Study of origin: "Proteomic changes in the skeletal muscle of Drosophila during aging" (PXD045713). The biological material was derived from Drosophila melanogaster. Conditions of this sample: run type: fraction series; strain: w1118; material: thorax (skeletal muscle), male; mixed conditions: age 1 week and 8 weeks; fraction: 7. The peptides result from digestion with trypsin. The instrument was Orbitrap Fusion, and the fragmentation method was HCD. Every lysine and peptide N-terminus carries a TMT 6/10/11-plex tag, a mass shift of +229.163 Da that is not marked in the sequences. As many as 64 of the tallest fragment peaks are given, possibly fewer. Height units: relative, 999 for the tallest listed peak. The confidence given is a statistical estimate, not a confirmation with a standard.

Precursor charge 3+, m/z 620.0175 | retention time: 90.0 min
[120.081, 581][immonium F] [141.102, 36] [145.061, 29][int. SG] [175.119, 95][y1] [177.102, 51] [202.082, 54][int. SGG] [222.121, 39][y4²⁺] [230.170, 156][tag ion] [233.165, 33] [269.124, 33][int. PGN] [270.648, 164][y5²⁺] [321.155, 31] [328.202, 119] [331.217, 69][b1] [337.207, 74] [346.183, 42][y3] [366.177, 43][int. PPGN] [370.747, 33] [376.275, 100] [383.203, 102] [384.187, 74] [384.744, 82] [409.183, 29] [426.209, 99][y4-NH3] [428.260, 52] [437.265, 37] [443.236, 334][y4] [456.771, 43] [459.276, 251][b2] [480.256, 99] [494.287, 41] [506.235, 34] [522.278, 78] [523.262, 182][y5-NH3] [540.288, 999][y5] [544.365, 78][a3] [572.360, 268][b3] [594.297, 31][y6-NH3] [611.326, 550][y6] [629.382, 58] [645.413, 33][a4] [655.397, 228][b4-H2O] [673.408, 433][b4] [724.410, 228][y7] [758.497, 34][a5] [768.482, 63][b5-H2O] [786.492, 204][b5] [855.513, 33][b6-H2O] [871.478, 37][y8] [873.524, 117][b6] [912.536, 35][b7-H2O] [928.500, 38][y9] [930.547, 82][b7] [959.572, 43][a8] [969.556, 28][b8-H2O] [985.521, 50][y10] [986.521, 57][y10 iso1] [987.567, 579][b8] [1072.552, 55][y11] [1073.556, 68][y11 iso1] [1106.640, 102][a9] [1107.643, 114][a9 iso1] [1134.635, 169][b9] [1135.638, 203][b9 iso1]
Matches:
  TQLTLSGGFLAPPGNR, probability 0.99
Calculated monoisotopic mass: 1857.0311 Da
Error: -0.3 ppm
Bonds covered: 14 of 15
Protein match: 3',5'-cyclic-AMP phosphodiesterase (dnc, P12252)
Position in protein: 328-343
Protein's organism: Drosophila melanogaster
Residues whose order the peaks leave open: G14-N15